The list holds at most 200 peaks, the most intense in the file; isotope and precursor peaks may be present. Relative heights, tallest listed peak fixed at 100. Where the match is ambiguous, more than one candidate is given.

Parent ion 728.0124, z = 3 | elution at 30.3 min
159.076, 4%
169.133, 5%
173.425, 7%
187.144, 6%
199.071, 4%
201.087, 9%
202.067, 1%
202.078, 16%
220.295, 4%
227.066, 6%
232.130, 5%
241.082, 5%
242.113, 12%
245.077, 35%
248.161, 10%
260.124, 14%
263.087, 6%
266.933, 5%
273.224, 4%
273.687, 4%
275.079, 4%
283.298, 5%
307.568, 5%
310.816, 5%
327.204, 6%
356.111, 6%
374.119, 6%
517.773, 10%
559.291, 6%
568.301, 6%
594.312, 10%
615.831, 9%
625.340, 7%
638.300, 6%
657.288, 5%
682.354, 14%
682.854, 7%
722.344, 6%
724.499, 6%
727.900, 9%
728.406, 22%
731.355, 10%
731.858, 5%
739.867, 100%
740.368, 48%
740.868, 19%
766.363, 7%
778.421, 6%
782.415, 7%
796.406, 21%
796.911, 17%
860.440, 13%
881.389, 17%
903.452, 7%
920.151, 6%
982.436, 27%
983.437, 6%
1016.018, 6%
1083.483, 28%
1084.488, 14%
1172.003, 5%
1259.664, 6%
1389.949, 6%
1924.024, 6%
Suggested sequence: KALQEAHQQTLDDLQAEED
Confidence in the match: highly likely
Elemental formula: C90H144N26O37
Bonds covered: 8 of 18
Neutral mass: 2181.015 Da
Termini: one end was not made by the enzyme
Residues the ladder does not order: K1-H7, L11-D12, A16-E17, E18-D19
Ions assigned: 739.867 [b_13^2], 740.368 [b_13^2 M+1], 245.077 [y_2-H2O], 796.406 [b_14^2], 740.868 [b_13^2 M+2], 796.911 [b_14^2 M+1], 682.354 [b_12^2], 860.440 [b_15^2], 517.773 [b_9^2], 731.355 [b_13-NH3^2], 201.087 [int EA], 615.831 [b_11-H2O^2], 682.854 [b_12^2 M+1], 559.291 [b_10-H2O^2], 374.119 [y_3-H2O], 568.301 [b_10^2], 778.421 [b_7], 263.087 [y_2], 722.344 [p-NH3^3], 731.858 [b_13-NH3^2 M+1]

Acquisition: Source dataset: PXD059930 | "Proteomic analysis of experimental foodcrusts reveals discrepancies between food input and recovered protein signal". The proteins had been digested by trypsin. Fragment spectra were generated by HCD and measured on Orbitrap Fusion.